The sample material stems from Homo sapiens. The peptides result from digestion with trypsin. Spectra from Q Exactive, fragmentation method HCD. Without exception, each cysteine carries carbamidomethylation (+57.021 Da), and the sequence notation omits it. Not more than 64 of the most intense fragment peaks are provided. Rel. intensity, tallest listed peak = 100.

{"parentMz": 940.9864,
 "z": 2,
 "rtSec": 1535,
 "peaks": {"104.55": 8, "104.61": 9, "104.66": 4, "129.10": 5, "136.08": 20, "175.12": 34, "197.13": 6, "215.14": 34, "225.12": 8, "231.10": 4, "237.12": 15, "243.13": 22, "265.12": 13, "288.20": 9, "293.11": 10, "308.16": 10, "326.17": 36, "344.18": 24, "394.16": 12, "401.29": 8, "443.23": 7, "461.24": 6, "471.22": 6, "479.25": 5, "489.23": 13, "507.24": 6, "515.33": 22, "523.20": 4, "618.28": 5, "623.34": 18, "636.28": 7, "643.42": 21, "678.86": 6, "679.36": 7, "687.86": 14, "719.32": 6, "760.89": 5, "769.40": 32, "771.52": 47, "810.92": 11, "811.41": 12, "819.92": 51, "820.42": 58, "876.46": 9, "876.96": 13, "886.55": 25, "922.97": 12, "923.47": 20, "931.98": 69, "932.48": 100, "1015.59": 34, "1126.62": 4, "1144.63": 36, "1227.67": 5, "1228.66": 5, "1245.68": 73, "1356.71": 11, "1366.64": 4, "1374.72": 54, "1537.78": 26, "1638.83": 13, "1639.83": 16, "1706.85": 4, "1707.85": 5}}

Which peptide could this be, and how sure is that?
ELTYQ[+0.9840]TEEDKKNLLR
Probability: 0.99

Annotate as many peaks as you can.
175.12	y1
288.20	y2
401.29	y3
515.33	y4
643.42	y5
771.52	y6
886.55	y7
1015.59	y8
1144.63	y9
1245.68	y10
623.34	y10^2
1374.72	y11
687.86	y11^2
1537.78	y12
769.40	y12^2
1638.83	y13
819.92	y13^2
876.46	y14^2
243.13	b2
344.18	b3
507.24	b4
636.28	b5
1366.64	b11
1706.85	b14
1126.62	y9-H2O
1227.67	y10-H2O
1228.66	y10-NH3
1356.71	y11-H2O
678.86	y11-H2O^2
810.92	y13-H2O^2
811.41	y13-NH3^2
225.12	b2-H2O
326.17	b3-H2O
489.23	b4-H2O
618.28	b5-H2O
719.32	b6-H2O
215.14	a2
479.25	a4
931.98	p-H2O^2
932.48	p-NH3^2
231.10	Q[+0.9840]T internal
237.12	TY-CO internal
265.12	TY internal
293.11	YQ[+0.9840] internal
394.16	TYQ[+0.9840] internal
523.20	YQ[+0.9840]TE internal
136.08	immonium Y
679.36	y11-H2O^2 13C
820.42	y13^2 13C
876.96	y14^2 13C
1639.83	y13 13C
1707.85	b14 13C